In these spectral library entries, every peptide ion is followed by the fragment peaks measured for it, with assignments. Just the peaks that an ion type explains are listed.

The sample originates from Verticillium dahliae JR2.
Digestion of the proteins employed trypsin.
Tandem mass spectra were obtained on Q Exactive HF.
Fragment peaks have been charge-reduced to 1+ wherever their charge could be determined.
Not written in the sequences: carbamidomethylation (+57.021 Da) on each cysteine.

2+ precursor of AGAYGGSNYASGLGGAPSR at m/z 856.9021
129.066	89	b2
136.076	622	imm(Y)
175.119	94	y1
200.103	239	b3
278.113	46	internal NY
292.130	27	internal GAY
342.176	93	y3-17
349.151	46	internal NYA
359.204	452	y3
430.240	99	y4
487.264	137	y5
544.285	527	y6
657.368	91	y7
661.259	53	b8-17
714.391	425	y8
801.422	866	y9
824.330	45	b9-17
841.351	40	b9
872.460	999	y10
1035.523	519	y11
1149.566	394	y12
1236.596	321	y13
1293.619	517	y14
1350.640	793	y15
Chance of being right: 99%

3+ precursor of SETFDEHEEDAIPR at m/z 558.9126
120.081	455	imm(F)
175.120	304	y1
189.087	999	a2
217.082	541	b2
221.128	422	internal TF-28
249.098	81	internal EH-18
249.125	61	internal TF
255.146	348	y2-17
267.110	179	internal EH
272.172	656	y2
385.258	76	y3
456.293	581	y4
483.737	176	y8(2+)
511.181	75	internal DEHE
571.322	202	y5
679.302	71	y11(2+)
700.363	601	y6
829.407	899	y7
966.473	269	y8
1095.512	66	y9
1210.539	320	y10
1458.648	240	y12
Chance of being right: 99%

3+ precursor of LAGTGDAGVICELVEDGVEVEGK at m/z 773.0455
204.135	126	y2
229.118	105	internal VE
290.082	329	internal CE
315.166	266	y3-18
333.177	281	y3
401.168	99	internal VEDG
403.165	391	internal ICE
432.246	155	y4
515.247	86	b6
561.288	265	y5
717.381	485	y7
724.359	536	b9-18
742.376	416	b9
832.406	591	y8
837.449	130	b10-18
855.453	206	b10
943.439	134	y9-18
961.452	999	y9
1060.525	691	y10
1144.527	280	b12
Chance of being right: 99%

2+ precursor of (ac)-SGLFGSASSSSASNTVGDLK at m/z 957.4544
147.114	55	y1
205.097	60	internal FG
260.197	154	y2
272.161	414	a3
300.156	999	b3
375.221	42	y3
432.244	315	y4
447.225	334	b4
504.245	232	b5
573.267	234	b6-18
591.272	67	b6
632.358	54	y6
644.304	174	b7-18
746.413	60	y7
833.436	156	y8
904.474	84	y9
991.496	225	y10
1078.533	245	y11
1165.556	219	y12
1252.604	484	y13
1323.634	142	y14
1410.691	75	y15
1467.697	136	y16
1614.764	81	y17
Chance of being right: 99%

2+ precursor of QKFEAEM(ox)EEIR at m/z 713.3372
120.081	79	imm(F)
175.119	231	y1
239.150	733	b2-18
240.134	491	b2-17
288.202	349	y2
387.202	198	b3-17
404.230	169	b3
417.247	46	y3
515.262	57	b4-18
516.245	92	b4-17
629.327	144	y5-64
693.327	90	y5
704.330	138	precursor-18(2+)
704.821	80	precursor-17(2+)
758.368	151	y6-64
822.364	155	y6
893.409	328	y7
958.449	448	y8-64
1022.446	208	y8
1105.516	999	y9-64
1121.432	43	b9-17
1169.515	745	y9
Chance of being right: 99%